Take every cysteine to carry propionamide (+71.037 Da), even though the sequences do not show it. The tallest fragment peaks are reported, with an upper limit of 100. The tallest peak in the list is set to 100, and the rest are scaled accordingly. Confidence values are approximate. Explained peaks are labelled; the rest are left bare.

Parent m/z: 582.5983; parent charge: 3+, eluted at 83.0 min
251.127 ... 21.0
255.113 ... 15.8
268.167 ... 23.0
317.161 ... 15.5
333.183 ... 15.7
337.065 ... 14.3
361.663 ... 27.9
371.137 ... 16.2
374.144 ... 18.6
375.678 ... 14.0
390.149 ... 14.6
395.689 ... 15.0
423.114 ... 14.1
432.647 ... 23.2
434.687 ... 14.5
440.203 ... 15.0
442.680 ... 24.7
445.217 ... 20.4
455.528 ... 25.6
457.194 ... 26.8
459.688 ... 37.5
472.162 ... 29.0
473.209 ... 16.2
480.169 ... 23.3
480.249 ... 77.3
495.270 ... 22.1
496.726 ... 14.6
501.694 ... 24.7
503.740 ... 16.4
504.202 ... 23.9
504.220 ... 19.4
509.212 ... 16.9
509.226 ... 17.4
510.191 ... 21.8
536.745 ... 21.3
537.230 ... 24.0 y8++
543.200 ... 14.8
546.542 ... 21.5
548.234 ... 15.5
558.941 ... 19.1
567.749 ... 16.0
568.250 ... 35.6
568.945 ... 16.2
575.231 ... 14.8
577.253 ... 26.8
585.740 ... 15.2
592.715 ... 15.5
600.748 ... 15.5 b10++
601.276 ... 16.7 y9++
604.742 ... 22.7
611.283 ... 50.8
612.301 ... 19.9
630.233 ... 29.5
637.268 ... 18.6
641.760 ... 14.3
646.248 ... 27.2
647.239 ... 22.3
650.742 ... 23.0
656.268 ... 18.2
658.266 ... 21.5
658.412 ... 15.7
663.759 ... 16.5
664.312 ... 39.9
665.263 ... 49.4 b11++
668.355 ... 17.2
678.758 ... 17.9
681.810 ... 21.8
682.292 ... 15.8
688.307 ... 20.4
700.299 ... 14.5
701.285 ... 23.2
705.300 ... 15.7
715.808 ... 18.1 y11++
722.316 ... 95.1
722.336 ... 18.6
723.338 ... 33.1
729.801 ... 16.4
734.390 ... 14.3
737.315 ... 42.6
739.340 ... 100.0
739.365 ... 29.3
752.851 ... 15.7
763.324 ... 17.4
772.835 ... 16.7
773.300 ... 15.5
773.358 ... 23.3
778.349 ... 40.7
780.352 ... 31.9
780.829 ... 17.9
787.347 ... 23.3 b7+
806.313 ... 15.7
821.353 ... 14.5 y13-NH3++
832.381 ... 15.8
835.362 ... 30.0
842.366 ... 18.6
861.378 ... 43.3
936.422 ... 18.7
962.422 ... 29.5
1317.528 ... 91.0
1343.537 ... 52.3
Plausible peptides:
1) SEVNDKNHEM[+15.9949]EEIR | 0.90
Modified residues: oxidation on M10 | Chemical formula: C69H112N22O29S | Monoisotopic mass: 1744.7686 Da | Bonds covered: 6 of 13 | Protein match: Structural maintenance of chromosomes protein 1A (SMC1A, Q14683) | Position in protein: 882-895 | Taxon: Homo sapiens | Neutral mass: 1744.773 Da

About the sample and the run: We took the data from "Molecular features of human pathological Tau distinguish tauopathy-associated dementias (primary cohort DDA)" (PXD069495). The sample comes from Homo sapiens. Recorded for this sample: material: cerebral cortex; clinical group: Alzheimer disease; extract: sarkosyl-insoluble fraction. The protein sample was treated with trypsin for digestion. MS used: timsTOF Pro.